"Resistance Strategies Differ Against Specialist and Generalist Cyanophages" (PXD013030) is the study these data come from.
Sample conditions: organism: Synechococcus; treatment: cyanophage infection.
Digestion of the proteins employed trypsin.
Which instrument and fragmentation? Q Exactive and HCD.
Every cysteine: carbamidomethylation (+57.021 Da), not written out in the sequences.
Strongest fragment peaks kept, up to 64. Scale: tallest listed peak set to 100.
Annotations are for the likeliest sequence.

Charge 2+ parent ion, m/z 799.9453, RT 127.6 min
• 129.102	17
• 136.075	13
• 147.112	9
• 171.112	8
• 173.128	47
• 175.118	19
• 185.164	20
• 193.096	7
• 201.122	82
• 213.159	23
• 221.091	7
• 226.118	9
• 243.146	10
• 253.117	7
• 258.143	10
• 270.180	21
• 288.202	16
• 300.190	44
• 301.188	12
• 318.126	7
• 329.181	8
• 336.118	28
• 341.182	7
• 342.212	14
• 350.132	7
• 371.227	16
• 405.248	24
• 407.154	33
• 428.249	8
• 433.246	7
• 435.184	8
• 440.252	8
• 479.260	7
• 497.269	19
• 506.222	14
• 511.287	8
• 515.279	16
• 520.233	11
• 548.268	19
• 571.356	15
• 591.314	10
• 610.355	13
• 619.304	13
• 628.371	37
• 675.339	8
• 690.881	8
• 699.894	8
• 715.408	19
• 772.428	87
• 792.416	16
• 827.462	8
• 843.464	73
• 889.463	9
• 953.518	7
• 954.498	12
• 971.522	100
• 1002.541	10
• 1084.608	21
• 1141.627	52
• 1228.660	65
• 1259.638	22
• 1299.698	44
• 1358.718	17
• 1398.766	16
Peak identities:
171.112	internal-VA
173.128	a2
175.118	y1
185.164	internal-VI-CO
201.122	b2
213.159	internal-VI
258.143	internal-VAS
270.180	internal-VVA
288.202	y2
300.190	b3
329.181	internal-ASGI
341.182	internal-GPSV
371.227	b4
440.252	b5-H2O
497.269	b6-H2O
515.279	b6
571.356	y5
610.355	b7-H2O
690.881	y15-H2O^2+
715.408	y7
772.428	y8
827.462	b9
843.464	y9
1084.608	y11
1141.627	y12
1228.660	y13
1299.698	y14
1398.766	y15
Proposed peptides:
1. TVVASGIQAGSGPSVIR (confidence 99%)
Modifications: none
Molecular formula: C68H119N21O23
Mass error: -1.7 ppm
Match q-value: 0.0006
Specificity: one end was not made by the enzyme
Order not shown by the fragments: T1-V2, I7-Q8, S11-G12, P13-V15